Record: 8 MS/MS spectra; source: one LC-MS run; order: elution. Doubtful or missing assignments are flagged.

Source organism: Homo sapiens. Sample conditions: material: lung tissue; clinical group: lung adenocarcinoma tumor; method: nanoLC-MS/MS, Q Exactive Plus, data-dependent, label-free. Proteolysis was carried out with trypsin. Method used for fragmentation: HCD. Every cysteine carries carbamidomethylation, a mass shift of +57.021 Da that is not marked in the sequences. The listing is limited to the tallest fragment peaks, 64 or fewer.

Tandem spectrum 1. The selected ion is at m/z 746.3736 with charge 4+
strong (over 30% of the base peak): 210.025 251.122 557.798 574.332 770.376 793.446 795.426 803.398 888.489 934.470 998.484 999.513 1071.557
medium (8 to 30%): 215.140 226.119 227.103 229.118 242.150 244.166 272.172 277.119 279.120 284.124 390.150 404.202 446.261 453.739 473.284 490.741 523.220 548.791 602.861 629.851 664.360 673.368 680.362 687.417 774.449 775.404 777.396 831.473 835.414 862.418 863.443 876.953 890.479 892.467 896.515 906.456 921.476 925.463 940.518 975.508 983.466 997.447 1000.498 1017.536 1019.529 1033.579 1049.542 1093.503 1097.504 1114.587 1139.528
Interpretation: IRPLTSLDHPQSPFYDPEGGSITQVAR isolated at M+1
Confidence: very likely, 90%
Lower-ranked matches: -
Elemental formula: C132H205N37O42
Species: Homo sapiens
Order not shown by the fragments: I1-D8, P10-Q11, Q24-R27
Labelled peaks: 934.470 (b16++); 888.489 (y9); 574.332 (y5); 803.398 (b22+++); 795.426 (b14++); 770.376 (y14++); 557.798 (y11++); 1033.579 (b9); 1000.498 (y10-NH3); 227.103 (internal PE); 1017.536 (y10); 673.368 (b12++); 831.473 (y8); 1114.587 (y11); 664.360 (b12-H2O++); 687.417 (y6); 774.449 (y7); 896.515 (b8); 876.953 (b15++); 215.140 (internal LT); 925.463 (b16-H2O++); 473.284 (y4); 229.118 (internal LD); 226.119 (internal PQ); 629.851 (b11++); 548.791 (y11-H2O++); 862.418 (y16++); 523.220 (internal PFYD); 284.124 (internal PEG)

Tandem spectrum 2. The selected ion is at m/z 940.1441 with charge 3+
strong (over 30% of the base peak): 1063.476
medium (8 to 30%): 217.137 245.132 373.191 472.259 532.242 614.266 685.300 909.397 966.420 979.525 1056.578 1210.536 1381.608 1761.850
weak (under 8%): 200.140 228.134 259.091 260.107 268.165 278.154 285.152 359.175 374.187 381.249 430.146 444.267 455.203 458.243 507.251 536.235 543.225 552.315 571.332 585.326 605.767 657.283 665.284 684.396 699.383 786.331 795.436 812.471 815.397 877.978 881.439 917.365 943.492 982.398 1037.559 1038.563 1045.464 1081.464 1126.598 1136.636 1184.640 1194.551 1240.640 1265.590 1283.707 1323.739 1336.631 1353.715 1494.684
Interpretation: IMQVVDEKLPGLLGNFPGPFEEEMK isolated at M+1
Confidence: very likely, 90%
Lower-ranked matches: -
Elemental formula: C128H201N29O38S2
Species: Homo sapiens
Order not shown by the fragments: I1-M2, D6-E7, P10-L12, G14-N15, P19-F20, M24-K25
Labelled peaks: 1063.476 (y9); 373.191 (b3); 532.242 (y9++); 1381.608 (y12); 1056.578 (b9); 217.137 (a2); 966.420 (y8); 1761.850 (y16); 472.259 (b4); 909.397 (y7); 1210.536 (y10); 245.132 (b2); 260.107 (y4-NH3++); 1323.739 (b12); 228.134 (internal QV); 268.165 (internal LPG); 552.315 (internal PGLLGN); 877.978 (b16++); 1494.684 (y13); 571.332 (b5); 200.140 (internal QV-CO); 1045.464 (y9-H2O); 278.154 (y2); 359.175 (internal MQV); 943.492 (b8); 536.235 (y4); 815.397 (b7); 1038.563 (b9-H2O); 665.284 (y5); 881.439 (y16++); 259.091 (internal EE); 455.203 (y7++); 795.436 (b15-H2O++); 381.249 (internal LPGL); 458.243 (internal MQVV); 444.267 (a4)

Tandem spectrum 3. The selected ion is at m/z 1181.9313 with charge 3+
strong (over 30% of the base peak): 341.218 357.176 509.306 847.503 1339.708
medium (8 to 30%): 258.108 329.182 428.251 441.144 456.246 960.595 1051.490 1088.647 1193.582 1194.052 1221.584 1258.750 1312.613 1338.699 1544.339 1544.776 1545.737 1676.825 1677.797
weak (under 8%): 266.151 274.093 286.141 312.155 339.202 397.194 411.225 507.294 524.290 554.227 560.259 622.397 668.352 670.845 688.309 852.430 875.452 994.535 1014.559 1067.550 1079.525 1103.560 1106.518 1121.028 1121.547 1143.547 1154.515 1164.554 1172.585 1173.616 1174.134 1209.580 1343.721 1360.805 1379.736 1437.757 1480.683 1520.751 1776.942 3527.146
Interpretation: AGEVVPPAMYQFSQYVCQ(+0.98)QTGLQIPQLPAPPK
Confidence: toss-up, 45%
Lower-ranked matches: AGEVVPPAMYQFSQYVCQQ(+0.98)TGLQIPQLPAPPK (long shot, 30%); AGEVVPPAMYQFSQYVCQQTGLQIPQLPAPPK isolated at M+1 (long shot, 10%); something unlisted (long shot, 15%)
Species: Homo sapiens
Labelled peaks, taking the likeliest candidate: 847.503 (y8); 341.218 (y3); 357.176 (b4); 509.306 (y5); 1544.776 (y27++); 960.595 (y9); 258.108 (b3); 1258.750 (y12); 329.182 (a4); 456.246 (b5); 1088.647 (y10); 428.251 (a5); 507.294 (internal PQLPA); 339.202 (internal QIP); 286.141 (internal GEV); 1776.942 (y16); 852.430 (b9); 622.397 (y6); 688.309 (internal PPAMYQ); 1143.547 (b11); 266.151 (internal PPA)

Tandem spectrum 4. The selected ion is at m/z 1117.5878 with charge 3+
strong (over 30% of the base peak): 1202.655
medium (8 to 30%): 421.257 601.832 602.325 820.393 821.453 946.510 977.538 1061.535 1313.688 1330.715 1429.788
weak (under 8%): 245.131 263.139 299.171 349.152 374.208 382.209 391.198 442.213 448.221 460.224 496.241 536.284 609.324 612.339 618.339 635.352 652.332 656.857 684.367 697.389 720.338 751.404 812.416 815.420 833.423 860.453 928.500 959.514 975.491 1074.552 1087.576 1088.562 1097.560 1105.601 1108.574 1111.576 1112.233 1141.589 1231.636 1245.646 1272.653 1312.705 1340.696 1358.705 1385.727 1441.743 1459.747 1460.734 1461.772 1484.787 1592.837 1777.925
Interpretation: MLSQPYLLDPSITLGQYVQPQGVSVVDFVR isolated at M+1
Confidence: very likely, 90%
Lower-ranked matches: -
Elemental formula: C153H241N37O45S
Species: Homo sapiens
Order not shown by the fragments: M1-L2, S3-Q4, P5-Y6, P10-I12, G15-Q16, G22-V23, S24-V25, F28-R30
Labelled peaks: 1202.655 (y11); 1330.715 (y12); 821.453 (y7); 1429.788 (y13); 977.538 (y9); 601.832 (y11++); 1061.535 (b9); 1313.688 (y12-NH3); 946.510 (b8); 421.257 (y3); 1592.837 (y14); 536.284 (y4); 833.423 (b7); 245.131 (b2); 635.352 (y5); 656.857 (y12-H2O++); 928.500 (b8-H2O); 1777.925 (y16); 382.209 (internal PQGV); 442.213 (b4-H2O); 1105.601 (y10); 1358.705 (b12); 1312.705 (y12-H2O); 815.420 (b7-H2O); 391.198 (internal QYV); 1111.576 (precursor-NH3+++); 1340.696 (b12-H2O); 460.224 (b4); 349.152 (internal GQY); 1441.743 (b13-H2O); 263.139 (internal YV); 1459.747 (b13); 720.338 (b6); 299.171 (internal LGQ); 374.208 (internal PYL); 448.221 (internal GQYV)

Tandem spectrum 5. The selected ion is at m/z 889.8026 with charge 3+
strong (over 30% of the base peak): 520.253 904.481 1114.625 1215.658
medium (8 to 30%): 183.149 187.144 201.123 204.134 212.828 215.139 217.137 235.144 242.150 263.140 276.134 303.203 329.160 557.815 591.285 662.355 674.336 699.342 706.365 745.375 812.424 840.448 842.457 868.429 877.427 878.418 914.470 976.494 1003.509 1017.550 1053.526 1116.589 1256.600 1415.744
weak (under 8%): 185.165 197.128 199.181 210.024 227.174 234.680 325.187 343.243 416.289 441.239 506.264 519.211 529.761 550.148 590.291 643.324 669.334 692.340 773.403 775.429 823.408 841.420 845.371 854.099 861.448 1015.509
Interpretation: YVWAATAGGVFQSITPIEIDMIVGK isolated at M+1
Confidence: very likely, 90%
Lower-ranked matches: -
Elemental formula: C124H192N28O35S
Species: Homo sapiens
Order not shown by the fragments: Y1-V2, W3-A4, A7-G9, F11-I14, D20-M21, G24-K25
Labelled peaks: 1114.625 (y10); 1215.658 (y11); 904.481 (y8); 520.253 (b4); 745.375 (b7-H2O); 303.203 (y3); 215.139 (internal IT); 276.134 (internal FQ); 557.815 (y10++); 976.494 (b10); 699.342 (internal PIEIDM); 235.144 (a2); 201.123 (internal SI); 591.285 (b5); 263.140 (b2); 187.144 (internal IT-CO); 674.336 (b6-H2O); 1017.550 (y9); 662.355 (y6); 329.160 (internal WAA); 204.134 (y2); 877.427 (b9); 197.128 (internal IT-H2O); 775.429 (y7); 692.340 (b6); 416.289 (y4)

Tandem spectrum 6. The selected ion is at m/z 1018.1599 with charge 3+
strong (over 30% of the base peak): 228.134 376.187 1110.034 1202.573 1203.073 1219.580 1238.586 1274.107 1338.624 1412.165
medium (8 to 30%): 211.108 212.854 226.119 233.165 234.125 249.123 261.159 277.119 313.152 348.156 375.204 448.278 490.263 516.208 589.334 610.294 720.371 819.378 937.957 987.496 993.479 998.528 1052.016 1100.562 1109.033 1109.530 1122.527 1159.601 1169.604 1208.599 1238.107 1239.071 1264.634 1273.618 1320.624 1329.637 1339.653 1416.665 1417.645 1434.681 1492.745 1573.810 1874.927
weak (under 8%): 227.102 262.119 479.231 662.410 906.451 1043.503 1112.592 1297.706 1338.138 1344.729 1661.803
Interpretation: FLDMPQSPLFTLNLNTPESWMVESVR isolated at M+1
Confidence: long shot, 35%
Lower-ranked matches: FLDMPQSPLFTLN(+0.98)LNTPESWMVESVR (long shot, 30%); FLDMPQ(+0.98)SPLFTLNLNTPESWMVESVR (long shot, 20%)
Species: Homo sapiens
Labelled peaks, taking the likeliest candidate: 1219.580 (y10); 376.187 (b3); 1434.681 (y12); 993.479 (y8); 610.294 (y10++); 1320.624 (y11); 1264.634 (y22-NH3++); 1417.645 (y12-NH3); 313.152 (internal PQS); 720.371 (y6); 490.263 (y4); 1122.527 (y9); 233.165 (a2); 1416.665 (y12-H2O); 589.334 (y5); 819.378 (b7); 261.159 (b2); 1661.803 (y14); 906.451 (y7)

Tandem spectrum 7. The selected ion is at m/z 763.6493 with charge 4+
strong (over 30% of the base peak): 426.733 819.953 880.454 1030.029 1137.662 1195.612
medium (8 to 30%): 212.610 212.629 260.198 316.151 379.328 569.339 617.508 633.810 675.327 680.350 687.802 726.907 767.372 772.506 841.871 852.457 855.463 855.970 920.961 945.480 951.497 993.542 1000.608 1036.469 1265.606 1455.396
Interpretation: SLDLSHNLISDFAWSDLHN(+0.98)LSALQLLK
Confidence: very likely, 85%
Lower-ranked matches: SLDLSHNLISDFAWSDLHNLSALQ(+0.98)LLK (long shot, 5%)
The site of the modification is ambiguous.
Elemental formula: C138H215N35O43
Species: Homo sapiens
Order not shown by the fragments: S1-D3, L4-N7, S10-D11, S15-L17, N19-L20, S21-L25, L26-K27
Labelled peaks, taking the likeliest candidate: 880.454 (b8); 819.953 (y14++); 1137.662 (y10); 1030.029 (y18++); 1195.612 (b11); 855.970 (y15++ M+1); 767.372 (b7); 316.151 (b3); 855.463 (y15++); 1000.608 (y9); 726.907 (y13++); 993.542 (b9); 569.339 (y10++); 772.506 (y7); 852.457 (a8); 260.198 (y2)

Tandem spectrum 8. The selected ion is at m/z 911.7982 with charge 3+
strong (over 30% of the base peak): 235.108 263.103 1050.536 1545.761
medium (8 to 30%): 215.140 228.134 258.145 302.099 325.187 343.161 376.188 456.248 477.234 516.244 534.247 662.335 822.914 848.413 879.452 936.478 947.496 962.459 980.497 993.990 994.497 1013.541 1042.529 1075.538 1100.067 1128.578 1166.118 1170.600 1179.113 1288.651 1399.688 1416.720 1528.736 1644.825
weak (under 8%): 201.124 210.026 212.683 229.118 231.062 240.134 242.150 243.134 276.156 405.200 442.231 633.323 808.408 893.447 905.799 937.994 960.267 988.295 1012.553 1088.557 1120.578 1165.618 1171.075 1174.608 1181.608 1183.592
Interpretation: DFLTGVLDNLVEQNVLNWKEEEK isolated at M+1
Confidence: very likely, 90%
Lower-ranked matches: -
Elemental formula: C122H190N30O41
Species: Homo sapiens
Order not shown by the fragments: D1-F2, E22-K23
Labelled peaks: 235.108 (a2); 263.103 (b2); 1545.761 (y12); 1050.536 (y17++); 1075.538 (y8); 1179.113 (y20++); 1128.578 (y19++); 1644.825 (y13); 376.188 (b3); 994.497 (y16++ M+1); 962.459 (y7); 848.413 (y6); 1288.651 (y10); 534.247 (b5); 258.145 (y2-H2O); 215.140 (internal LT); 879.452 (y14++); 662.335 (y5); 1416.720 (y11); 343.161 (internal LDN); 993.990 (y16++); 477.234 (b4); 936.478 (y15++); 516.244 (b5-H2O); 1170.600 (b11-NH3); 1528.736 (y12-NH3); 1399.688 (y11-NH3); 228.134 (internal NL); 1100.067 (b19++); 822.914 (y13++); 456.248 (internal LDNL); 201.124 (internal LD-CO); 633.323 (b6); 276.156 (y2); 1174.608 (y9); 229.118 (internal LD); 1088.557 (b10); 442.231 (internal VLDN); 405.200 (y3); 905.799 (precursor-NH3+++)